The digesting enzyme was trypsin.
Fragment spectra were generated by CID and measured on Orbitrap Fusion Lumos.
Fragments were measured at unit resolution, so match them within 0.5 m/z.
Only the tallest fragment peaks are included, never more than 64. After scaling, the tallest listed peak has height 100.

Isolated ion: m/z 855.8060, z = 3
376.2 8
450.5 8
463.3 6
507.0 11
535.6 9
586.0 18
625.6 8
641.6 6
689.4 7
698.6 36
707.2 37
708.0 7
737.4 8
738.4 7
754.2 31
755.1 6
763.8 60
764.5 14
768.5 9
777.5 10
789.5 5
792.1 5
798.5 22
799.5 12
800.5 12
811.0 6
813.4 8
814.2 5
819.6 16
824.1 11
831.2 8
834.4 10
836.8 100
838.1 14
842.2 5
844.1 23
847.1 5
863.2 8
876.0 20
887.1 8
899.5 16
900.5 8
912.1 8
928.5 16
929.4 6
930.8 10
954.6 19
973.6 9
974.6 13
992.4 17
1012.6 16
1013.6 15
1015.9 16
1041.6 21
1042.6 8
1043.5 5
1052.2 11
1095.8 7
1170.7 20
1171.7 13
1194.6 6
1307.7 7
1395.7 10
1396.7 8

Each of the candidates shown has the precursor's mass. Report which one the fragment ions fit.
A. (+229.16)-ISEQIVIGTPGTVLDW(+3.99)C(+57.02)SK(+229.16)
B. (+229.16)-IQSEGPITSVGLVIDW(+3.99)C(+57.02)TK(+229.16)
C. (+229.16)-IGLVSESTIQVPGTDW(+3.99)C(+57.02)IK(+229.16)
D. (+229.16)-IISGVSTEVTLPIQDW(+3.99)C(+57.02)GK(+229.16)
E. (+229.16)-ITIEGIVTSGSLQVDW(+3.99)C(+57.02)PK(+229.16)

A fits best. Matched fragment ions of the b and y series: 13 for A, 3 for B, 2 for C, 2 for D and 3 for E.

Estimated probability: 0.90
Peak identities: 698.6 -> y10^2+, 754.2 -> b13-18^2+, 1041.6 -> y6, 1170.7 -> b9, 586.0 -> b9^2+, 819.6 -> b14^2+, 928.5 -> y5, 1012.6 -> b7, 899.5 -> b6, 1171.7 -> b9 13C, 1052.2 -> b17^2+, 507.0 -> b7^2+, 1395.7 -> y10, 777.5 -> y12^2+, 834.4 -> y13^2+, 768.5 -> y12-18^2+, 813.4 -> y4, 376.2 -> y1, 625.6 -> b10-18^2+, 450.5 -> b6^2+, 1042.6 -> y6 13C, 900.5 -> b6 13C, 1396.7 -> y10 13C, 1307.7 -> b11-17, 1095.8 -> b18^2+, 689.4 -> y10-18^2+, 463.3 -> y2, 929.4 -> y5 13C, 814.2 -> y4 13C